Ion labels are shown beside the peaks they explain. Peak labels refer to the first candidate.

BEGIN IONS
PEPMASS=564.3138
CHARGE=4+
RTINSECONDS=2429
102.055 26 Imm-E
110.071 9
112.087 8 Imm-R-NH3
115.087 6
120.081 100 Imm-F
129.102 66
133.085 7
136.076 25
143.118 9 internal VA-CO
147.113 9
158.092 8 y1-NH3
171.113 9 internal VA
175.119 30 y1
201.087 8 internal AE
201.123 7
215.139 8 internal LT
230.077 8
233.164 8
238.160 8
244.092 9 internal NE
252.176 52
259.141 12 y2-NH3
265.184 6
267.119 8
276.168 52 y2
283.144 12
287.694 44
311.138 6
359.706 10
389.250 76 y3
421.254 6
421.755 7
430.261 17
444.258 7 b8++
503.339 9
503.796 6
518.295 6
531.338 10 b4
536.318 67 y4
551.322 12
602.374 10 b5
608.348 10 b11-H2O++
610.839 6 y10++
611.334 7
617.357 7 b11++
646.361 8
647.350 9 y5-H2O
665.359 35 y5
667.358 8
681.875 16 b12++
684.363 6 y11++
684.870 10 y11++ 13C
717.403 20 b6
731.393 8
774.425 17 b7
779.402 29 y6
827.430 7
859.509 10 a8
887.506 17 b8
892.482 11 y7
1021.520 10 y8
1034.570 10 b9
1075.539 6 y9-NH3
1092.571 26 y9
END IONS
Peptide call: RKFVADGIFKAELNEFLTR [99%]
Modified residues: none | Monoisotopic mass: 2253.2270 Da | Intensity explained: 64% | From protein: Small ribosomal subunit protein uS3 (RPS3, P23396) | Residues: 9-27 | Taxon: Homo sapiens

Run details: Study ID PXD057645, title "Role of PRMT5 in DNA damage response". Species sampled: Homo sapiens. Conditions of this sample: treatment: untreated. Cleaved with trypsin. The measurements used Orbitrap Exploris 240 as the mass spectrometer and HCD for fragmentation.